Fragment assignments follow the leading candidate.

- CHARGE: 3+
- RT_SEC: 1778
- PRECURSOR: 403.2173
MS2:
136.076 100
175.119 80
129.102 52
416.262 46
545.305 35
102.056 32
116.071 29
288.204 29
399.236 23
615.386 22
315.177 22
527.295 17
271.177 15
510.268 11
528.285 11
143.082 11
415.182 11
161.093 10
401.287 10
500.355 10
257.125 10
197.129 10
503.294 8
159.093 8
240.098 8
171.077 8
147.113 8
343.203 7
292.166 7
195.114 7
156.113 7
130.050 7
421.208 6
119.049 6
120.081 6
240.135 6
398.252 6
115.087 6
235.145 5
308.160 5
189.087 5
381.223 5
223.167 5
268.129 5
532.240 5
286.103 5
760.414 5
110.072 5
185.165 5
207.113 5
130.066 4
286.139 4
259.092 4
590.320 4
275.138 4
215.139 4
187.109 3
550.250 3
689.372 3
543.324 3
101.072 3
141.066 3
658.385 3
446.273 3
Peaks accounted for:
mz,ion
136.076,immonium Y
175.119,y1
416.262,y3
545.305,y4
102.056,immonium E
288.204,y2
399.236,y3-NH3
527.295,y4-H2O
271.177,y2-NH3
292.166,b2
421.208,b3
398.252,y3-H2O
532.240,b4-H2O
259.092,int EE
275.138,b2-NH3
550.250,b4
101.072,immonium Q
658.385,y5
Suggested sequence: YKEELEQLR
P(correct): 0.98
Monoisotopic mass: 1206.6245 Da; Precursor error: +4.6 ppm; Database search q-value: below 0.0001; Observed mass: 1206.630 Da; Stretches of unproven order: Y1-K2

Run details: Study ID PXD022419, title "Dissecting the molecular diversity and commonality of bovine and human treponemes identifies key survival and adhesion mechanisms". Sample conditions: material: cell pellet. Enzymatic digestion was performed using trypsin. The instrument was Q Exactive.